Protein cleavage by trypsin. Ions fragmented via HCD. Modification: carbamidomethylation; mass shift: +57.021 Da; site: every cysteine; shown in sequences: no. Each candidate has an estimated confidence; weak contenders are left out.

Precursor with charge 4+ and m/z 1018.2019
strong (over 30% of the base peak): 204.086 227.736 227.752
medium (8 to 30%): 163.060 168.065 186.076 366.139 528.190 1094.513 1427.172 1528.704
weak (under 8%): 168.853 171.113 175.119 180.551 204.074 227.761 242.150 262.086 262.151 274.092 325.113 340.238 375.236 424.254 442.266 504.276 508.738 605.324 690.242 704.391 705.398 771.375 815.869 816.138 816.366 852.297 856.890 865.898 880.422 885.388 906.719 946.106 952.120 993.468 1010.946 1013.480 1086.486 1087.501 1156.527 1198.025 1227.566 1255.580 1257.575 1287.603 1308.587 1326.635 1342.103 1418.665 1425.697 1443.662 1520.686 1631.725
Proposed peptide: GIASLTMDTHEAVVGN[+1216.4229]YTCEVTELSR (0.90)
Elemental formula: C165H269N35O79S2
Precursor error: +5.8 ppm
Share of listed intensity explained: 57%
Stretches of unproven order: G1-I2, S4-L5, T6-E11, G15-N16
Identified fragments:
  175.119 y1
  262.151 y2
  375.236 y3
  504.276 y4
  605.324 y5
  704.391 y6
  993.468 y8
  1094.513 y9
  1257.575 y10
  171.113 b2
  242.150 b3
  442.266 b5
  1156.527 b11
  1227.566 b12
  1326.635 b13
  1425.697 b14
  880.422 b17 2+
  1010.946 b19 2+
  1198.025 y21-NH3 2+
  424.254 b5-H2O
  771.375 b8-H2O
  1287.603 b24-H2O 2+
  168.065 HexNAc-2H2O
  186.076 HexNAc-H2O
  204.086 HexNAc
  366.139 HexHexNAc
  528.190 Hex2HexNAc
  1427.172 Y0 2+
  1528.704 Y1 2+
  262.086 int. TC